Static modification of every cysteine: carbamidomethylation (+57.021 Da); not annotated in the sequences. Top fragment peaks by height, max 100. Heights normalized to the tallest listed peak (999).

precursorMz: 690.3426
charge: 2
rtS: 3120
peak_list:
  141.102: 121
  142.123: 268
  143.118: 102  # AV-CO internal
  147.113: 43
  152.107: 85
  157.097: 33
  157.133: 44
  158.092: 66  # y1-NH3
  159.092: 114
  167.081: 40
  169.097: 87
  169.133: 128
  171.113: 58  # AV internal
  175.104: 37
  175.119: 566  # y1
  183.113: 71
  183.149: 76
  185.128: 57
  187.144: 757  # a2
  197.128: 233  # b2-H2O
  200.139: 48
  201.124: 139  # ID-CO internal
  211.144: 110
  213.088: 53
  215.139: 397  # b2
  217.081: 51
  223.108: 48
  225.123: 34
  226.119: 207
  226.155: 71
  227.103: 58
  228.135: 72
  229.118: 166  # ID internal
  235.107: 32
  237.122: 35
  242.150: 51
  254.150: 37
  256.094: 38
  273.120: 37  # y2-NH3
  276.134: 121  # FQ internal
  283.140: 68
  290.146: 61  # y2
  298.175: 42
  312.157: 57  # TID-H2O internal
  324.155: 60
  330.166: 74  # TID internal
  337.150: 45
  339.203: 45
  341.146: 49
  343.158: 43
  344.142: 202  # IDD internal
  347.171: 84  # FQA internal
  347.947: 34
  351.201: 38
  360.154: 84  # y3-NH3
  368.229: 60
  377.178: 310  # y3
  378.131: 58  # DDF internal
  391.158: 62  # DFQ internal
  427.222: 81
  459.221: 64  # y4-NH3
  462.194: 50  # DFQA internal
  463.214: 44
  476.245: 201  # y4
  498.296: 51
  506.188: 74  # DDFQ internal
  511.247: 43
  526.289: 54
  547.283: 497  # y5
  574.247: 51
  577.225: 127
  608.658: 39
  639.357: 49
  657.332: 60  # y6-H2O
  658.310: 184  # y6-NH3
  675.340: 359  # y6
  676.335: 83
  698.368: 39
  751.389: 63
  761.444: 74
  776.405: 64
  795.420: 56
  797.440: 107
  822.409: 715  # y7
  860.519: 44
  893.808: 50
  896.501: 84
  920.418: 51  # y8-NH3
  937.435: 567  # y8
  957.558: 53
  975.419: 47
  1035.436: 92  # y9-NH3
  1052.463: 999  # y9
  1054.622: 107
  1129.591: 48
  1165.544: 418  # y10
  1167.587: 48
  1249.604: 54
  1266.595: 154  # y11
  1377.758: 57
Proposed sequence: LTIDDFQAVSDR
Est. probability: 0.99
Competing matches: none close
Modified residues: none | Precursor mass error: -1.6 ppm | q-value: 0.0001 | Residues whose order the peaks leave open: none

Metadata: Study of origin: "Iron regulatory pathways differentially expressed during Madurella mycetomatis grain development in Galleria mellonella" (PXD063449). Origin (species): Madurella mycetomatis. Sample conditions: strain: MM55; material: mycelia; treatment: iron limitation; time: 7 days; medium: iron-deplete yeast nitrogen base with glucose and glutamine, pH 6.5; extract: SDS lysate, FASP tryptic digest. Peptides were generated by digestion with trypsin. Spectra from Q Exactive, fragmentation method HCD.